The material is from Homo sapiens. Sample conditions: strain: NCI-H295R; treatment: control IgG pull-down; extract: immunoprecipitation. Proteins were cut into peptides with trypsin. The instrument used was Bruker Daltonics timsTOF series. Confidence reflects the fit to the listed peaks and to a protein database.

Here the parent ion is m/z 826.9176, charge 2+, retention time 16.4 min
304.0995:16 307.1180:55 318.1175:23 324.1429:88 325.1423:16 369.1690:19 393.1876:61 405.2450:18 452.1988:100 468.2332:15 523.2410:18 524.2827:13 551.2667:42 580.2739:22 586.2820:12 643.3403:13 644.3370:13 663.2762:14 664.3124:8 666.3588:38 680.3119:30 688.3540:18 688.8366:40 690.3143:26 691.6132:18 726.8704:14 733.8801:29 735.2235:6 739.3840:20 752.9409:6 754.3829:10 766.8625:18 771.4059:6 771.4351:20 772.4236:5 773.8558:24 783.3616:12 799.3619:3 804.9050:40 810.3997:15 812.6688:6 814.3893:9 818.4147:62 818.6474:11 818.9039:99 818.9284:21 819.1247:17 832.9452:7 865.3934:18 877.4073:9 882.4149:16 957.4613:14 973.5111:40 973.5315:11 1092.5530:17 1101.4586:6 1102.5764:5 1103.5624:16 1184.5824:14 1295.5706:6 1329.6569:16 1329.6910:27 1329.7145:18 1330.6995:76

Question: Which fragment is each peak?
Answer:
y6	771.4351
y8	973.5315
y9	1102.5764
y11	1329.6910
y12^2+	733.8801
b2	324.1429
b3	452.1988
b4	551.2667
b5	680.3119
b7	882.4149
b9	1092.5530
b5-17	663.2762
b7-17	865.3934
precursor-17^2+	818.4147

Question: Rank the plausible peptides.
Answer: WHQVETTPLREEK, near certain

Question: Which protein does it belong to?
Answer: Myosin phosphatase Rho-interacting protein (MPRIP, Q6WCQ1), residues 640 to 652.

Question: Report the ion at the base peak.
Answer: Identity of m/z 452.1988: b3 - the first 3 residues (WHQ), charge 1+.

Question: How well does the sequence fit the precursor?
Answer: Theoretical m/z 826.9232; mass error -6.8 ppm.